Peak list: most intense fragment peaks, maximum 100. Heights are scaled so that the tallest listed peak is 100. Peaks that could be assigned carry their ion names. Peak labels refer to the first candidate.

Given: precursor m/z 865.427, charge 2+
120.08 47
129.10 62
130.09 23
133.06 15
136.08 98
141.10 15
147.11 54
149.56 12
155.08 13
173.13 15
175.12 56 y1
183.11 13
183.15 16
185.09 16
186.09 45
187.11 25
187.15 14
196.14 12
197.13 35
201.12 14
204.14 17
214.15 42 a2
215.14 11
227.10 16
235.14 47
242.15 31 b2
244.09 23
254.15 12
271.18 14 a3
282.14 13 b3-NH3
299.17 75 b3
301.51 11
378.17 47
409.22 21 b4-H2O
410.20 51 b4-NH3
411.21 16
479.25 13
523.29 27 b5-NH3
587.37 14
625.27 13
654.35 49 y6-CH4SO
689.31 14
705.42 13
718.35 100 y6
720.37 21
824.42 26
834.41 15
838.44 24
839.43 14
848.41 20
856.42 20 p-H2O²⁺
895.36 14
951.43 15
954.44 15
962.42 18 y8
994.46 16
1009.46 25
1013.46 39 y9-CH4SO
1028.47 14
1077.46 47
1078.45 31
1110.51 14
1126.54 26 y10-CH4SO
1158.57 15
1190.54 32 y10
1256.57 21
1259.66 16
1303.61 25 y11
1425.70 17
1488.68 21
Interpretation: QLGQLLDEDPALM(ox)DR
Assignment confidence: secure
Molecular formula: C72H120N20O27S; Theoretical neutral mass: 1728.8353 Da; Share of listed intensity explained: 34%; Bonds covered: 7 of 14; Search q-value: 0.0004; Order taken from the database: Q1-L2, L6-D7, E8-D9, P10-D14

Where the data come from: The sample derives from Arabidopsis thaliana. The digest was prepared with trypsin. Instrument = Orbitrap Exploris 480; fragmentation = HCD.